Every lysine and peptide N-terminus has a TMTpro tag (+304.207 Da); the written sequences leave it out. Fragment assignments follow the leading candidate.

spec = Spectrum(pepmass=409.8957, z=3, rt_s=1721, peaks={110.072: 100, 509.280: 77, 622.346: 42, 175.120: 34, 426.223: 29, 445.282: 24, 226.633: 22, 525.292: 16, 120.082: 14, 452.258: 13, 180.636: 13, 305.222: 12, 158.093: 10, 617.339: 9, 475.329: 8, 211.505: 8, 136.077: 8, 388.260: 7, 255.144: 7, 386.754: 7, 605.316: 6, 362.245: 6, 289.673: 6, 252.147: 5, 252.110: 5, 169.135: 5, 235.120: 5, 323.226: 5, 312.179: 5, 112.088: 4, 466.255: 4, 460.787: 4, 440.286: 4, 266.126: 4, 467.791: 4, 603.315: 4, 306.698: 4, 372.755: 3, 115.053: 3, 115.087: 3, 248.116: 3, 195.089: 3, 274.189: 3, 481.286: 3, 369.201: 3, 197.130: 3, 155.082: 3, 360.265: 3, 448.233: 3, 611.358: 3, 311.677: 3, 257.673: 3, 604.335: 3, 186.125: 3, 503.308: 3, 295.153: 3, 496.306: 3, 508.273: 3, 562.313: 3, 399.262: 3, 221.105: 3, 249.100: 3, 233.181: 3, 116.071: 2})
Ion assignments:
175.12  y1 +R
312.18  y2 +H
369.20  y3 +G
426.22  y4 +G
525.29  y5 +V
622.35  y6 +P
311.68  y6 2+
158.09  y1-NH3
295.15  y2-NH3
605.32  y6-NH3
155.08  internal GP
169.14  internal PV-CO
195.09  internal GH
197.13  internal PV
252.11  internal GGH
448.23  internal PVGGH
110.07  H immonium
112.09  R-NH3 immonium
Peptide call: M(+15.99)GPPVGGHR
Certainty: 99%
Mods: oxidation on M1; Formula: C46[13C]7H87N15[15N]2O14S; Bond coverage: 6 of 8; Stretches of unproven order: M1-P3

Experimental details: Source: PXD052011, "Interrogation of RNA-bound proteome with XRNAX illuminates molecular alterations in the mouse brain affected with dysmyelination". The origin of the sample is Mus musculus. The study used XRNAX RNA-protein interactome capture after UV crosslinking of mouse brain homogenates to profile RNA-bound proteins in dysmyelinated (shiverer) brain compared with wild type, alongside whole brain proteomics. Homogenization by cryo-pulverization or Dounce homogenization was also compared. Samples were TMT-multiplexed, so each run holds several conditions. The sample: material: whole brain. Protease used: trypsin. Instrument = Q Exactive HF-X; fragmentation = HCD.